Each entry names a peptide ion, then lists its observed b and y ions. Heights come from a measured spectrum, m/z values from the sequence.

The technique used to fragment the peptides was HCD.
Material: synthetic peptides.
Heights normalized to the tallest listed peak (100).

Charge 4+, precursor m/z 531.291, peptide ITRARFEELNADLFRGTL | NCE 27
[
132.102 (16) y1;
297.174 (3) y5++;
335.182 (1) b8+++;
353.716 (8) y6++;
410.891 (3) b10+++;
411.229 (3) y7++;
434.570 (3) b11+++;
437.748 (3) b7++;
446.272 (16) y4;
502.270 (23) b8++;
558.812 (29) b9++;
593.341 (68) y5;
611.664 (6) b15+++;
615.833 (76) b10++;
630.671 (5) b16+++;
651.352 (38) b11++;
664.353 (26) b17+++;
706.425 (33) y6;
708.865 (100) b12++;
765.407 (10) b13++;
821.452 (11) y7;
892.489 (2) y8
]

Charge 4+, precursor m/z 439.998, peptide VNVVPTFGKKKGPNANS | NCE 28
[
106.050 (28) y1;
214.119 (100) b2;
220.093 (1) y2;
313.187 (45) b3;
412.255 (8) b4;
449.246 (11) y13+++;
500.780 (2) y10++;
509.308 (2) b5;
515.291 (1) y15+++;
574.315 (6) y11++;
610.356 (2) b6;
624.838 (6) y12++;
673.365 (51) y13++;
687.342 (1) y7;
722.899 (15) y14++
]

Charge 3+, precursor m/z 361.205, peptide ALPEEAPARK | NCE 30
[
147.113 (4) y1;
185.128 (33) b2;
236.156 (22) y4++;
271.674 (7) y5++;
303.214 (5) y2;
336.195 (3) y6++;
374.251 (16) y3;
400.717 (8) y7++;
449.243 (49) y8++;
471.304 (80) y4;
542.341 (61) y5;
671.383 (100) y6;
800.426 (82) y7
]

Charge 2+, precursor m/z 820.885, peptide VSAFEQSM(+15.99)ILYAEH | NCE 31
[
156.077 (99) y1;
187.108 (25) b2;
258.145 (33) b3;
285.119 (33) y2;
356.156 (84) y3;
405.213 (8) b4;
490.231 (3) y8++;
519.220 (100) y4;
534.256 (9) b5;
554.261 (8) y9++;
618.782 (3) y10++;
632.304 (58) y5;
662.314 (6) b6;
692.316 (8) y11++;
727.835 (1) y12++;
745.388 (25) y6;
749.346 (3) b7;
771.351 (1) y13++;
892.423 (19) y7;
896.382 (4) b8;
979.455 (48) y8;
1009.466 (4) b9;
1107.514 (24) y9;
1122.550 (3) b10;
1236.557 (27) y10;
1383.625 (10) y11;
1454.662 (4) y12;
1541.694 (3) y13
]

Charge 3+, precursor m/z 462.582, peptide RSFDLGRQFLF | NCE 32
[
166.086 (58) y1;
244.140 (1) b2;
279.170 (3) y2;
391.209 (5) b3;
416.725 (35) b7++;
480.754 (73) b8++;
506.236 (46) b4;
554.297 (100) y4;
610.830 (33) b10++;
619.320 (4) b5;
676.341 (4) b6;
767.420 (5) y6;
832.442 (1) b7;
1107.569 (1) b9
]

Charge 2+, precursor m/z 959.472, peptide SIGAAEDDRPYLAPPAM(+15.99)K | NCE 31
[
147.113 (6) y1;
201.123 (10) b2;
258.145 (12) b3;
294.148 (16) y2;
329.182 (4) b4;
365.185 (3) y3;
462.238 (15) y4;
559.291 (88) y5;
630.328 (10) y6;
637.832 (4) y11++;
644.812 (3) b12++;
728.857 (4) b14++;
859.414 (5) y16++;
915.417 (13) b9;
1003.528 (3) y9;
1175.533 (5) b11;
1274.656 (2) y11;
1288.617 (15) b12;
1359.654 (100) b13;
1456.707 (5) b14;
1624.797 (7) b16;
1717.821 (2) y16;
1771.832 (2) b17
]

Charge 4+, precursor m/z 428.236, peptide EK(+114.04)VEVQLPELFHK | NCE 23
[
147.113 (6) y1;
186.598 (2) b2++;
236.132 (2) b3++;
257.478 (3) y6+++;
272.666 (3) y4++;
284.172 (6) y2;
295.173 (2) y7+++;
300.653 (4) b4++;
337.187 (1) y5++;
337.859 (4) y8+++;
350.187 (5) b5++;
370.882 (13) y9+++;
372.188 (18) b2;
385.713 (100) y6++;
414.217 (6) b6++;
431.240 (9) y3;
442.255 (55) y7++;
446.919 (8) y11+++;
470.759 (2) b7++;
471.256 (12) b3;
506.285 (41) y8++;
527.631 (2) y12+++;
544.324 (10) y4;
555.819 (41) y9++;
600.299 (24) b4;
620.340 (16) y10++;
669.874 (6) y11++;
673.367 (9) y5;
699.367 (9) b5;
770.420 (81) y6;
827.426 (9) b6;
883.504 (14) y7;
940.510 (2) b7;
1011.562 (2) y8
]